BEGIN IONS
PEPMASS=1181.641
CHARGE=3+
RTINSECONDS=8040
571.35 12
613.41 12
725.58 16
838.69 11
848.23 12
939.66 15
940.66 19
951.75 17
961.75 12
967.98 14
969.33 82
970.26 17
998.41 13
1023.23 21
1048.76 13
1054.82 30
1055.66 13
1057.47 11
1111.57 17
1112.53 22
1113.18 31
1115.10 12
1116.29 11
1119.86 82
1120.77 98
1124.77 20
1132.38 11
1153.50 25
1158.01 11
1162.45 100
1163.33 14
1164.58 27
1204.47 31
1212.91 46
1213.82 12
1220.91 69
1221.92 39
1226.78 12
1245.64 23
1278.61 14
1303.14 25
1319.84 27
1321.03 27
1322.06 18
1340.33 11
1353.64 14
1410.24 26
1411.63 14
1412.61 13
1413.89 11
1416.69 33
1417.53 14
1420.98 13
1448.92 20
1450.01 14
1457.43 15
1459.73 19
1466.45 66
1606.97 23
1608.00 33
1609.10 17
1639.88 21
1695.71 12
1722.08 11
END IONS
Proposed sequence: K[Label:13C(6)15N(2)]EYAIVNLDQLNK[Label:13C(6)15N(2)]FEDGTEVTPALLVESGVVK[Label:13C(6)15N(2)] (firm, 99%)
Cleavages seen: 16 of 31
From protein: Large ribosomal subunit protein uL15 (rplO, A6QJ73)
Organism: Staphylococcus aureus
Order not fixed by the main ion series: K1-E2, Y3-I5, N7-L8, Q10-L11, N12-E15, G17-T18, P22-A23, E27-K32
Marked peaks: 1162.45 [b20^2+]; 969.33 [b16^2+]; 1119.86 [y11]; 1220.91 [y12]; 1212.91 [b21^2+]; 1221.92 [y12 isotope]; 1416.69 [y26^2+]; 1054.82 [b9]; 1321.03 [y13 isotope]; 1319.84 [y13]; 1410.24 [b25^2+]; 1303.14 [y24^2+]; 1245.64 [y23^2+]; 1606.97 [y16]; 1639.88 [y30^2+]; 1124.77 [y21^2+]; 1448.92 [y14]; 1459.73 [b26^2+]; 940.66 [b25^3+]; 951.75 [y9]; 725.58 [y7]; 939.66 [b8]; 1353.64 [b24^2+]; 1450.01 [y14 isotope]; 1055.66 [b9 isotope]; 613.41 [b5]; 838.69 [y8]; 1722.08 [y17]

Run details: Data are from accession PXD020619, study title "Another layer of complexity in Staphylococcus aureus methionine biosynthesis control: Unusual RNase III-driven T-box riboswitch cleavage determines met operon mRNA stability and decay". Species sampled: Staphylococcus aureus subsp. aureus str. Newman. Proteins were cut into peptides with trypsin. Fragmentation technique: CID. Fragments were measured at unit resolution, so match them within 0.5 m/z.